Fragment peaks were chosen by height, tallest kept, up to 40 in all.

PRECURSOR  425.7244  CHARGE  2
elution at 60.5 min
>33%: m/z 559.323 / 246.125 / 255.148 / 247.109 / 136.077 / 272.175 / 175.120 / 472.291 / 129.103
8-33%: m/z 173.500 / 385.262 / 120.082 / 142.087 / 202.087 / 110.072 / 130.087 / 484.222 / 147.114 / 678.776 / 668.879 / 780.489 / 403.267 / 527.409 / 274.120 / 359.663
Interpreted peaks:
136.077,immonium Y
175.120,y1
255.148,y2-NH3
272.175,y2
274.120,b2-H2O
385.262,y3
472.291,y4
559.323,y5
Top hit: QYSSLPR (prob. 0.99)
Modifications: none
Calculated monoisotopic mass: 849.4345 Da
Explained intensity: 49%
Cleavages seen: 5 of 6
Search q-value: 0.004
Protein match: Partitioning defective 3 homolog (PARD3, Q8TEW0)
Location: 1220-1226
Measured neutral mass: 849.434 Da
Order not fixed by the main ion series: Q1-Y2

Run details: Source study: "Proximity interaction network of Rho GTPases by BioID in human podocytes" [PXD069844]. Taxonomy: Homo sapiens. Experimental condition: material: immortalized podocytes, streptavidin pulldown; treatment: BioID bait Cdc42; genotype: nucleotide-free mutant. Proteolysis: trypsin. Analysis was carried out on Orbitrap Fusion.